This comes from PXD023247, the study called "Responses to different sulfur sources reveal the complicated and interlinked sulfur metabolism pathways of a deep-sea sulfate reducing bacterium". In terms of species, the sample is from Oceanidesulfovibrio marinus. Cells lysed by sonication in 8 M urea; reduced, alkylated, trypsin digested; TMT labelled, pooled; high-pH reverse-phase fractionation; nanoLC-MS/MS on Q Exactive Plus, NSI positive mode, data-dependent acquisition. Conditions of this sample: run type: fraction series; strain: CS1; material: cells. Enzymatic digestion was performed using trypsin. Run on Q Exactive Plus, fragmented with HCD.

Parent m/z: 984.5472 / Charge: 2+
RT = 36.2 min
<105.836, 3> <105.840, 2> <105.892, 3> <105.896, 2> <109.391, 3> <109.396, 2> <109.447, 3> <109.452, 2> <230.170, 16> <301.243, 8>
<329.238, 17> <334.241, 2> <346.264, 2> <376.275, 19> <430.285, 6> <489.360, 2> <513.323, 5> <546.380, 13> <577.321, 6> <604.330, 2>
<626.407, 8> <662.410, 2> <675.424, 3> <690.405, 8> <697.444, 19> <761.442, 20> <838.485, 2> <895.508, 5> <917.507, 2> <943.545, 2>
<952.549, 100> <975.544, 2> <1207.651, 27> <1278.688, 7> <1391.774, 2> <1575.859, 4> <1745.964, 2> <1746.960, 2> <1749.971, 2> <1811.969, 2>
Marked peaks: [(230.170, "intact tag"), (301.243, "a1"), (329.238, "b1"), (376.275, "y1"), (430.285, "b2"), (489.360, "y2"), (513.323, "b3-64"), (546.380, "y3"), (577.321, "b3"), (604.330, "y9(2+)"), (626.407, "b4-64"), (662.410, "a4"), (675.424, "y4"), (690.405, "b4"), (697.444, "b5-64"), (761.442, "b5"), (838.485, "y5"), (895.508, "y6"), (952.549, "precursor-64(2+)"), (975.544, "precursor-18(2+)"), (1207.651, "y9"), (1278.688, "y10"), (1391.774, "y11"), (1575.859, "y13-64")]
Sequence: [+229.1629]-VTM[+15.9949]LAPSQGYEGIK[+229.1629]
Certainty: 99%
Monoisotopic mass: 1967.0803 Da | Intensity explained: 90% | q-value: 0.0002 | Source protein: Fumarate hydratase (DQK91_19500, A0A6M4XCU9) | Location: 153-166 | Neutral mass: 1967.080 Da